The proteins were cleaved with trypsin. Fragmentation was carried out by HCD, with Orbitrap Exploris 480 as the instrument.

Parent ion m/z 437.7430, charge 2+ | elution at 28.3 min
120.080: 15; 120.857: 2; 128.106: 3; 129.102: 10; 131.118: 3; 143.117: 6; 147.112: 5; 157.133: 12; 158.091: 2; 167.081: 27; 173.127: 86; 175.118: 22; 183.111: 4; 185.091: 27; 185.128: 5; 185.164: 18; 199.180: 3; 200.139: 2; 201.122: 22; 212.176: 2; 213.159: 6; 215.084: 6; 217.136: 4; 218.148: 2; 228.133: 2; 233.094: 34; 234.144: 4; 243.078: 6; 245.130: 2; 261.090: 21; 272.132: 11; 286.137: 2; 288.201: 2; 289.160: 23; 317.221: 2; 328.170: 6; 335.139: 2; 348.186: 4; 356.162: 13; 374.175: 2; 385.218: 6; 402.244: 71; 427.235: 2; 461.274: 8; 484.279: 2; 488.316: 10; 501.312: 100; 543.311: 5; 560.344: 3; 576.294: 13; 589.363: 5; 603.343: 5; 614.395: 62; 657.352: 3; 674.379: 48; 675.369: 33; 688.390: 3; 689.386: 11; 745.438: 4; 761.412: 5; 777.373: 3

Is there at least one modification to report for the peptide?
No, none to report.

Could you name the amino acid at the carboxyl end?
That is arginine (R).

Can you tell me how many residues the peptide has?
The peptide is 7 residues long.

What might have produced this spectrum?
1) EMIVINR (confidence 99%)

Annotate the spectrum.
y4 501.312
y3 402.244
y5 614.395
a2 233.094
y2 289.160
y1 175.118
b2 261.090
internal-IV-CO 185.164
b3-H2O 356.162
y2-NH3 272.132
b2-H2O 243.078
y3-NH3 385.218
internal-IV 213.159
y6 745.438
internal-MI-CO 217.136
b3 374.175
internal-IN 228.133
internal-IN-CO 200.139
y1-NH3 158.091
internal-MI 245.130

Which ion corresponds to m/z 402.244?
Identity of m/z 402.244: y3 - the last 3 residues (INR), charge 1+.

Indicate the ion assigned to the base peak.
The signal at m/z 501.312 is annotated y4: the last 4 residues (VINR), charge 1+.

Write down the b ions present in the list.
b2 and b3.